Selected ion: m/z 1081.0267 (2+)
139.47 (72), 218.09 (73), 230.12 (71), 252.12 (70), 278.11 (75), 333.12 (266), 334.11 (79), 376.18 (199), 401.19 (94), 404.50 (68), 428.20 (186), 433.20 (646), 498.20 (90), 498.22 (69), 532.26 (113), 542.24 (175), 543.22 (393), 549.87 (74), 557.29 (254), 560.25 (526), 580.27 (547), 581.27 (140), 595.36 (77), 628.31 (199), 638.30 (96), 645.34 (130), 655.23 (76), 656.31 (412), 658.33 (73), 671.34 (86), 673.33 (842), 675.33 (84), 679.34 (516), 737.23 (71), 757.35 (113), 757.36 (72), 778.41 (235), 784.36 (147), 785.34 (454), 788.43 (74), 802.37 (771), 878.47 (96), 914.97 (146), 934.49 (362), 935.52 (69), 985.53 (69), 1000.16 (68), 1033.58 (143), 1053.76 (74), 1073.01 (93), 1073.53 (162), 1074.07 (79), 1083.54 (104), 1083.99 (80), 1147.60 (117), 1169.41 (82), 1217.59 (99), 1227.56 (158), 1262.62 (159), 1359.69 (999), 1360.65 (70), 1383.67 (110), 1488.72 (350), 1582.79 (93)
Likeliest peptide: GM[Carbamidomethyl]SLNLEPDNVGVVVFGNDK (prob. 0.25); else [Carbamidomethyl]-GMSLNLEPDNVGVVVFGNDK (prob. 0.10); else another sequence or form (prob. 0.65)
Too few site-determining ions to place the modification firmly.
Precursor neutral mass: 2160.039 Da
Interpreted peaks under the best match: a2 (218.09) | b3 (333.12) | y3 (376.18) | b4-H2O (428.20) | y4 (433.20) | b5-H2O (542.24) | b5-NH3 (543.22) | b5 (560.25) | y5 (580.27) | a6 (645.34) | b6-NH3 (656.31) | y13-H2O²⁺ (671.34) | b6 (673.33) | y6 (679.34) | y7 (778.41) | b7-H2O (784.36) | b7-NH3 (785.34) | b7 (802.37) | y17²⁺ (914.97) | y9 (934.49) | y10 (1033.58) | y11 (1147.60) | b11 (1227.56) | y12 (1262.62) | y13 (1359.69) | b13 (1383.67) | y14 (1488.72)

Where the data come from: Organism(s): Homo sapiens. Conditions of this sample: strain: FreeStyle 293-F; material: cells; treatment: vehicle (DMSO); time: 10 min. Digestion: trypsin.